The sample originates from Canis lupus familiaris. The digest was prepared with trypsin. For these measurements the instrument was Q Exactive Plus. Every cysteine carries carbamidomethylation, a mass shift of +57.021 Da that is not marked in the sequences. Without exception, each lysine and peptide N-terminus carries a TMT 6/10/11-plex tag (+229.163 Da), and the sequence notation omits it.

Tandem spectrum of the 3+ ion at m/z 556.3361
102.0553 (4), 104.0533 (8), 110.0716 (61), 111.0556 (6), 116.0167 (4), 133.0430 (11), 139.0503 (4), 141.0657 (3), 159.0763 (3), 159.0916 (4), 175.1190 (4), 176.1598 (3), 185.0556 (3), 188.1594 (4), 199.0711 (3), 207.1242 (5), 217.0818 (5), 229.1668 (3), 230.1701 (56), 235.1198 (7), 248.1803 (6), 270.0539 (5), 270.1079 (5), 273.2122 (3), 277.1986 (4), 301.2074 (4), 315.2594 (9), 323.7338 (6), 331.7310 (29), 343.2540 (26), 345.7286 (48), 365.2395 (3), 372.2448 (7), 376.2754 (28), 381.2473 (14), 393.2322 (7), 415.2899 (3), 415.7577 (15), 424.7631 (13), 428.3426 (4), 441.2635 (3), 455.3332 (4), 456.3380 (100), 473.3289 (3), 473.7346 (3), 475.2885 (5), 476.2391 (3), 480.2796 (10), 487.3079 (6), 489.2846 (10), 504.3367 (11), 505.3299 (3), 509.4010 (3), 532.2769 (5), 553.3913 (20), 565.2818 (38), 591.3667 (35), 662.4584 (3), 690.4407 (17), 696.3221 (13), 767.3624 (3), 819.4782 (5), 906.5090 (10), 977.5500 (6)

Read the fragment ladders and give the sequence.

The neutral mass of the precursor (m/z 556.3361, 3+) is 1665.986 Da.

y series read C-terminus first; origin at water plus a proton (19.018):
y1 376.2754: +357.2576 = K(+229.16)
y2 504.3367: +128.0613 = Q
y3 591.3667: +87.0300 = S
y5 819.4782: +228.1115 = a gap, perhaps D + L/I, or E + V, or M + P
y6 906.5090: +87.0308 = S
Intact peptide (MH+) less the final y ion: 760.48 = unidentified residues

We read the b series from the N-terminus, starting from a proton (1.007):
b1 343.2540: +342.2467 = L/I with the terminal +229.16
b2 456.3380: +113.0840 = L/I
b3 553.3913: +97.0533 = P

From b 553.3913, y 906.5090 and the neutral mass: 208.10 = a gap, perhaps A + H

The steps fix LLP[208.10]S[228.1115]SQK, where a mass stands for residues that they leave open. I and L are not distinguished.

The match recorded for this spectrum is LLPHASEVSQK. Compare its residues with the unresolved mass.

HA accounts for the 208.10 gap (calc. 208.096).
EV accounts for the 228.1115 gap (calc. 228.111).
Peptide mass: 1665.982 Da (calculated).

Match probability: 0.99
Marked peaks:
  102.0553 imm E
  110.0716 imm H
  141.0657 internal-AS-H2O
  159.0763 internal-AS
  199.0711 internal-SE-H2O
  207.1242 internal-PH-CO
  217.0818 internal-SE
  230.1701 whole tag
  235.1198 internal-PH
  315.2594 a1
  343.2540 b1
  345.7286 b4^2
  372.2448 b5-H2O^2
  376.2754 y1
  381.2473 b5^2
  415.7577 b6-H2O^2
  424.7631 b6^2
  428.3426 a2
  456.3380 b2
  480.2796 b7-H2O^2
  487.3079 y2-NH3
  489.2846 b7^2
  504.3367 y2
  553.3913 b3
  591.3667 y3
  819.4782 y5
  906.5090 y6